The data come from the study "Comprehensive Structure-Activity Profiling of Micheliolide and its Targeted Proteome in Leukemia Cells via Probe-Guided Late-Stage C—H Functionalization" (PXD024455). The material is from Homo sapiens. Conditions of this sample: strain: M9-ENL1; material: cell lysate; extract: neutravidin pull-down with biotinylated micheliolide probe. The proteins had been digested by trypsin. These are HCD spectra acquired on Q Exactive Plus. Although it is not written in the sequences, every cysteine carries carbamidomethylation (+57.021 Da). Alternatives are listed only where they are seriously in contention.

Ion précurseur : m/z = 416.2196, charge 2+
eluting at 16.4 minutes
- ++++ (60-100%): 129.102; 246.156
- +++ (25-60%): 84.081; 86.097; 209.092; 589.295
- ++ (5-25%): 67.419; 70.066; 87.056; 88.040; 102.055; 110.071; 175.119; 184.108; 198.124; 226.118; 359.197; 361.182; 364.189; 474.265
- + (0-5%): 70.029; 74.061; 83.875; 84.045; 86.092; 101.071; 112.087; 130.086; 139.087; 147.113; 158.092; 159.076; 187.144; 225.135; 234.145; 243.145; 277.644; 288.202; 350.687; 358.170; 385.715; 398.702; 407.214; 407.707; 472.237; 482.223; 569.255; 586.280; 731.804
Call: NKDLDAR
ID confidence: very strong
Modified residues: none | Formula: C33H58N12O13 | Precursor error: +0.0 ppm | Explained intensity: 58% | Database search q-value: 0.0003 | Protein: Retinoblastoma-associated protein (RB1, P06400) | Location: 328-334 | Species: Homo sapiens
Marked peaks:
84.081 → imm. K-NH3
86.097 → imm. L/I
87.056 → a1
88.040 → imm. D
112.087 → imm. R-NH3
158.092 → y1-NH3
175.119 → y1
225.135 → b2-H2O
226.118 → b2-NH3
243.145 → b2
246.156 → y2
350.687 → y6-NH3(2+)
358.170 → b3
359.197 → y6(2+)
361.182 → y3
407.214 → p-H2O(2+)
407.707 → p-NH3(2+)
472.237 → int. KDLD
474.265 → y4
569.255 → b5-NH3
586.280 → b5
589.295 → y5